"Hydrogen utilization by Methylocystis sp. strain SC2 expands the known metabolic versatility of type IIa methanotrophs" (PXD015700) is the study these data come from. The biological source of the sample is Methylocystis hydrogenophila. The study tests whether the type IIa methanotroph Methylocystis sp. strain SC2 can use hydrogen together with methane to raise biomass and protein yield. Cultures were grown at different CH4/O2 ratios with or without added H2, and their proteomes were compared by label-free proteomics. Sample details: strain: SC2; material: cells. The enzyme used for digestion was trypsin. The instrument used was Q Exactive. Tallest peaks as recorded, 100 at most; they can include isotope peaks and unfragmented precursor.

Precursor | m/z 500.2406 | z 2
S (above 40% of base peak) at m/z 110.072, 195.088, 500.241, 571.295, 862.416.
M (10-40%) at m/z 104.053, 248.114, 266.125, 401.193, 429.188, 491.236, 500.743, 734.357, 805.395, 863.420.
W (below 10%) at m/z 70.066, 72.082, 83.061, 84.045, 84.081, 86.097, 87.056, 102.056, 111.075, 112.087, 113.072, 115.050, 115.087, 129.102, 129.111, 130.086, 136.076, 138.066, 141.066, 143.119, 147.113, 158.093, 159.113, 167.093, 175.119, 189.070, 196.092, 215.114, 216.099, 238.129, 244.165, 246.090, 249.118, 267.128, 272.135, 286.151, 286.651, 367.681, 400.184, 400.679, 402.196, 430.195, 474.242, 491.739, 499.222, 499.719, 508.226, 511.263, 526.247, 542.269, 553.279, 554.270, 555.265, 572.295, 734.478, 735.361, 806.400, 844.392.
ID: HGAYPGGAGGR
How sure: secure
Modified residues: none
Molecular formula: C42H62N16O13
Bond coverage: 6 of 10
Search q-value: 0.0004
Measured neutral mass: 998.467 Da
Residues the ladder does not order: G6-G10
Peak annotations:
70.066 → Imm-P
87.056 → int(GG-CO)
110.072 → Imm-H
111.075 → Imm-H 13C
112.087 → Imm-R-NH3
115.050 → int(GG)
136.076 → Imm-Y
158.093 → y1-NH3
167.093 → a2
175.119 → y1
195.088 → b2
196.092 → b2 13C
215.114 → y2-NH3
238.129 → a3
248.114 → b3-H2O
249.118 → b3-H2O 13C
266.125 → b3
267.128 → b3 13C
272.135 → y3-NH3
286.151 → y7++
286.651 → y7++ 13C
367.681 → y8++
401.193 → a4
402.196 → a4 13C
429.188 → b4
430.195 → b4 13C
474.242 → y6
491.236 → prec-H2O++
491.739 → prec-H2O++ 13C
500.241 → prec++
500.743 → prec++ 13C
508.226 → b5-H2O
554.270 → y7-NH3
571.295 → y7
572.295 → y7 13C
734.357 → y8
735.361 → y8 13C
805.395 → y9
806.400 → y9 13C
862.416 → y10
863.420 → y10 13C